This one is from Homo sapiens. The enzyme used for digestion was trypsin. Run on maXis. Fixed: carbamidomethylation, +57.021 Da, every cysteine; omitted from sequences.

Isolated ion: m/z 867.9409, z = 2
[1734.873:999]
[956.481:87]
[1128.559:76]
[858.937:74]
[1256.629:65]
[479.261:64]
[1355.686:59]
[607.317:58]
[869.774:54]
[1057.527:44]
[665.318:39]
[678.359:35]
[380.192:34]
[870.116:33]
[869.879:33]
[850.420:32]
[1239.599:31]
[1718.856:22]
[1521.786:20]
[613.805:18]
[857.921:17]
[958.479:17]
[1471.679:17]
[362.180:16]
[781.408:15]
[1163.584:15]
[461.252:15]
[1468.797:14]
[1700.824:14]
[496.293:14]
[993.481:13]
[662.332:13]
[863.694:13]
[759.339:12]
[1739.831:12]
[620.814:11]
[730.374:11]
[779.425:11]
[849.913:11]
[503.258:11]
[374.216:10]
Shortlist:
  EHLVQATPENLQEAR - very strong
Chemical formula: C73H119N23O26 | Theoretical neutral mass: 1733.8697 Da | Matched intensity: 78% | Bond coverage: 8 of 14 | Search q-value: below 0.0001 | Species: Homo sapiens | Neutral mass: 1733.867 Da
Annotated peaks:
- 503.258: y4
- 730.374: y6
- 956.481: y8
- 1057.527: y9
- 1128.559: y10
- 1256.629: y11
- 1355.686: y12
- 1468.797: y13
- 380.192: b3
- 479.261: b4
- 607.317: b5
- 678.359: b6
- 1239.599: y11-NH3
- 362.180: b3-H2O
- 461.252: b4-H2O
- 858.937: p-H2O^2+
- 1734.873: p